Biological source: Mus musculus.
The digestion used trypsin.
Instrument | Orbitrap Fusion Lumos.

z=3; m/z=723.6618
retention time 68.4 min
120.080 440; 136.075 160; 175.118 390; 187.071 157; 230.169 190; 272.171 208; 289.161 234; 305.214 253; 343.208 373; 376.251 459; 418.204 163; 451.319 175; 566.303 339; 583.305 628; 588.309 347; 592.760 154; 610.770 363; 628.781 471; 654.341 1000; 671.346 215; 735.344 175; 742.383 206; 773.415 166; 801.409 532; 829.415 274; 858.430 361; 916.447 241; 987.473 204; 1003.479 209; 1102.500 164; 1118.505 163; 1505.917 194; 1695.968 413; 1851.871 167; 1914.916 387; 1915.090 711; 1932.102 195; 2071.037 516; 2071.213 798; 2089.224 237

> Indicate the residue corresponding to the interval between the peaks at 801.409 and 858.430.
A gap of 57.021 fits glycine (G), residue mass 57.021.

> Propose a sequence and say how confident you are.
1) (+304.21)-YDAFGEDSSSAM(+15.99)GIENR	0.99

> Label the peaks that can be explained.
175.118 -> y(1) | 289.161 -> y(2) | 418.204 -> y(3) | 588.309 -> y(5) | 735.344 -> y(6) | 583.305 -> b(2) | 654.341 -> b(3) | 801.409 -> b(4) | 858.430 -> b(5) | 987.473 -> b(6) | 1102.500 -> b(7) | 671.346 -> y(6)-CH4SO | 742.383 -> y(7)-CH4SO | 829.415 -> y(8)-CH4SO | 916.447 -> y(9)-CH4SO | 1003.479 -> y(10)-CH4SO | 1118.505 -> y(11)-CH4SO | 773.415 -> a(4) | 120.080 -> imm(F) | 136.075 -> imm(Y) | 305.214 -> tag ion

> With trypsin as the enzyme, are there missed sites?
No.